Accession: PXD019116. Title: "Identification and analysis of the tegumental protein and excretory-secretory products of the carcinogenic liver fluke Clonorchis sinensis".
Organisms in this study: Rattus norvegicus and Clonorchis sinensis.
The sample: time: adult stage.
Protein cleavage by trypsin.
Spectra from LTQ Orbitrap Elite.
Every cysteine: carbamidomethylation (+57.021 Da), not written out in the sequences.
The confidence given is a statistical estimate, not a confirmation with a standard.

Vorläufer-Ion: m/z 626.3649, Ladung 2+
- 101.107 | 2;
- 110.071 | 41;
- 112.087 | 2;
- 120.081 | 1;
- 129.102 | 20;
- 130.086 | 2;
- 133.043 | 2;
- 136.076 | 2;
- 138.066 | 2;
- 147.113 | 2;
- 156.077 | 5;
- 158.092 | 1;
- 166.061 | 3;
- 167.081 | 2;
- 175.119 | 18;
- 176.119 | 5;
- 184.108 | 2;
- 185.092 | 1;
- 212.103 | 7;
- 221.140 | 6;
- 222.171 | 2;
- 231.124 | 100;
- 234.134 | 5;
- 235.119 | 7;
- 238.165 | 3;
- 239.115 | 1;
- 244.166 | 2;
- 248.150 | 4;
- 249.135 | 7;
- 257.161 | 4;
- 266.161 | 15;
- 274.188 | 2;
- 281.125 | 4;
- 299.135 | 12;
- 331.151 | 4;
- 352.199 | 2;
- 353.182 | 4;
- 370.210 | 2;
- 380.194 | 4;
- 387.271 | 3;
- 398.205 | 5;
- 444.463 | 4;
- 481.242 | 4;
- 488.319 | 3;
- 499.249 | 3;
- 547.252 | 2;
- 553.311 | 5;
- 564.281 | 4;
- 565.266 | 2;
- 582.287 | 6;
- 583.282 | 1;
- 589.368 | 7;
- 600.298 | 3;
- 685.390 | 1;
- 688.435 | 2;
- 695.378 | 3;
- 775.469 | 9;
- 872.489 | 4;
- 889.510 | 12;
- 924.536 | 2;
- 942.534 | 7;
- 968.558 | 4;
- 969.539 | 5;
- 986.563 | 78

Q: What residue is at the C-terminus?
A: Arginine (R).

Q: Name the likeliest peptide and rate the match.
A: KHPNSVTTIVR
Confidence: 0.99
Alternative assignments: none found

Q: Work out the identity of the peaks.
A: 101.107 [a1+], 110.071 [immonium H], 112.087 [immonium R-NH3], 158.092 [y1-NH3+], 175.119 [y1+], 184.108 [int PN-CO], 212.103 [int PN], 235.119 [int HP], 238.165 [a2+], 248.150 [b2-H2O+], 249.135 [b2-NH3+], 257.161 [y2-NH3+], 266.161 [b2+], 274.188 [y2+], 281.125 [int PNS-H2O], 299.135 [int PNS], 387.271 [y3+], 398.205 [int PNSV], 488.319 [y4+], 499.249 [int PNSVT], 553.311 [y10-H2O++], 589.368 [y5+], 600.298 [int PNSVTT], 688.435 [y6+], 775.469 [y7+], 872.489 [y8-NH3+], 889.510 [y8+], 968.558 [y9-H2O+], 969.539 [y9-NH3+], 986.563 [y9+]

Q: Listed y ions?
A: y1, y2, y3, y4, y5, y6, y7, y8 and y9.

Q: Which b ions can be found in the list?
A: b2.